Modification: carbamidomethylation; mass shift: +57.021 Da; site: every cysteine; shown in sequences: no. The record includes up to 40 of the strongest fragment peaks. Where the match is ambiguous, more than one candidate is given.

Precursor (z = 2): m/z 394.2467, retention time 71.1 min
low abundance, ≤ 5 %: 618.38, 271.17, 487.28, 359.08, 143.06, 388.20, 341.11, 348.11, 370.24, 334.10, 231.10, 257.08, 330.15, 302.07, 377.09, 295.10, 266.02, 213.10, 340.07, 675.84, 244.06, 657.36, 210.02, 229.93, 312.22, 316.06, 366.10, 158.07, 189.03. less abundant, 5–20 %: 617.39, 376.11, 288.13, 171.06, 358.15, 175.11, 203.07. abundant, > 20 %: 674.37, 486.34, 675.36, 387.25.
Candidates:
1) IAMAIIR | about even, 45%
2) LAMAILR | about even, 45%
Leucine and isoleucine cannot be told apart here.
Assignments for the first candidate: 175.11 (y1); 674.37 (y6); 387.25 (b4); 271.17 (y2-NH3); 288.13 (y2 or a3); 388.20 (b4 isotope); 675.36 (y6 isotope)

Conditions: Derived from Homo sapiens. Digest: trypsin. Spectra were recorded on Orbitrap Fusion Lumos using HCD fragmentation. MS2 resolution: low (0.5 m/z tolerance).